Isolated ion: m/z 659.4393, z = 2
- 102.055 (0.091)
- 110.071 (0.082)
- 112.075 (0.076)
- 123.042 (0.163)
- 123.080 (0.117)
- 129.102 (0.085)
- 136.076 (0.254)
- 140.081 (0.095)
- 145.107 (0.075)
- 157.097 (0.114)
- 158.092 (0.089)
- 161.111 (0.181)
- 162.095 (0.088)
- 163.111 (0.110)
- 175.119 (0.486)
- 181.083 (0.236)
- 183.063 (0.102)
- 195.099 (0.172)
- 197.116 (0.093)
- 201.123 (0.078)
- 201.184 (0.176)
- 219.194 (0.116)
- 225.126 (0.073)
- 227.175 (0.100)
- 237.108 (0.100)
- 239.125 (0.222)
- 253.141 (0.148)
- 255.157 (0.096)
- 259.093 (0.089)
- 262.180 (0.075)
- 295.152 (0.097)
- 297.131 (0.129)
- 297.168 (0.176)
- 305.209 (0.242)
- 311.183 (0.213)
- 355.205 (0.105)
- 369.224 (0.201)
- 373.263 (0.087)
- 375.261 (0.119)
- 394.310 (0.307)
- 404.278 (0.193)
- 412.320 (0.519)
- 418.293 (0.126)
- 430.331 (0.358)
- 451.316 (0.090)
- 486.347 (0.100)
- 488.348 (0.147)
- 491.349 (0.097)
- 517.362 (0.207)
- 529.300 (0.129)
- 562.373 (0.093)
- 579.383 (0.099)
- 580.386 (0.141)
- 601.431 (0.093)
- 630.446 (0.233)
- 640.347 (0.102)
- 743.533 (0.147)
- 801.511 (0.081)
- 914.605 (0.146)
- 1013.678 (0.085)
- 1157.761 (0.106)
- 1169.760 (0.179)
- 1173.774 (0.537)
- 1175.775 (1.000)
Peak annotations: 175.119 (y1), 801.511 (y7), 914.605 (y8), 404.278 (b1), 517.362 (b2), 630.446 (b3), 743.533 (b4), 158.092 (y1-NH3), 305.209 (tag ion)
Peptide candidates: {"[+304.2054]-VLLLLSSLR": "90%"}
Modified residues: an iTRAQ 8-plex tag on the N-terminus
Chemical formula: C54[13C]7H112N15[15N]O15
Theoretical neutral mass: 1316.8698 Da
Bond coverage: 5 of 8
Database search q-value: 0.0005
From protein: Uncharacterized protein (PTTT1_LOCUS45988, A0A8J9X6B6)
Species: Phaeodactylum tricornutum
Observed mass: 1316.864 Da

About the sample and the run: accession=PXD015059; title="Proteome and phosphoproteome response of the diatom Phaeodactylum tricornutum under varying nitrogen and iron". Sample: Phaeodactylum tricornutum. Experimental condition: material: cells. The digestion used trypsin. MS used: LTQ Orbitrap Velos.